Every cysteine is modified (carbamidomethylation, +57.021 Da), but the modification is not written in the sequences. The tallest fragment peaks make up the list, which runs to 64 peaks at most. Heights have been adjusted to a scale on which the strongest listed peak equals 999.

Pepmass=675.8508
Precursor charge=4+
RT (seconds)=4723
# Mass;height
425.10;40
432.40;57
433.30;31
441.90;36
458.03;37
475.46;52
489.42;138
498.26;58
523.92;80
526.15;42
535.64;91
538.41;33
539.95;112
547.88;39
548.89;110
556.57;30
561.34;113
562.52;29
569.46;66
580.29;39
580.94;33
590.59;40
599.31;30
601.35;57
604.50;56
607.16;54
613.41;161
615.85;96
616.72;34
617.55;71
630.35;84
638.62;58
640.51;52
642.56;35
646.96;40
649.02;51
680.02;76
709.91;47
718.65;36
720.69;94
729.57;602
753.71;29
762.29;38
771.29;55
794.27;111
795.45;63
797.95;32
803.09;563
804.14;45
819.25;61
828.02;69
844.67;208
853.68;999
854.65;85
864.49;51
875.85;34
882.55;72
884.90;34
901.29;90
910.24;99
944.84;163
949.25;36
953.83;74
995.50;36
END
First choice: DTHALEQSLTFVQALIEKDGTEVR, probability 0.99
Modified residues: none
Formula: C117H190N32O41
Calculated mass: 2699.3766 Da
Precursor error: -0.9 ppm
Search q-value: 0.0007
Observed mass: 2699.374 Da
Peak identities:
b4	425.10
y14^3	535.64
b5	538.41
b10^2	548.89
y5	561.34
y5 isotope	562.52
y11^2	615.85
y13^2	729.57
y14^2	803.09
y15-H2O^2	844.67
y15^2	853.68
y16^2	910.24
b9	995.50

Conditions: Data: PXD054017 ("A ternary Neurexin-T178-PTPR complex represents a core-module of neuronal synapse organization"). Organisms in this study: Mus musculus and Rattus norvegicus. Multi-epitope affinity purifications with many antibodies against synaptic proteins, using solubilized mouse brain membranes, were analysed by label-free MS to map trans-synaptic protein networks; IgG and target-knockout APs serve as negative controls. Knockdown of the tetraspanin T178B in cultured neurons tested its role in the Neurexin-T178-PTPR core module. Brain or neuron membrane fractions solubilized in CL-91, affinity-purified, run briefly on SDS-PAGE, lanes cut in two sections, in-gel trypsin digest; nanoLC C18, acetic acid/acetonitrile gradient, Orbitrap Elite (CID top10) or Q Exactive HF-X (HCD top25), positive mode. Sample details: material: brain membrane fraction; treatment: affinity purification with anti-GRM4; method: Orbitrap Elite, CID top10. Digestion of the proteins employed trypsin. Fragmentation used: CID. Low-resolution MS/MS; allow 0.5 m/z on fragment masses.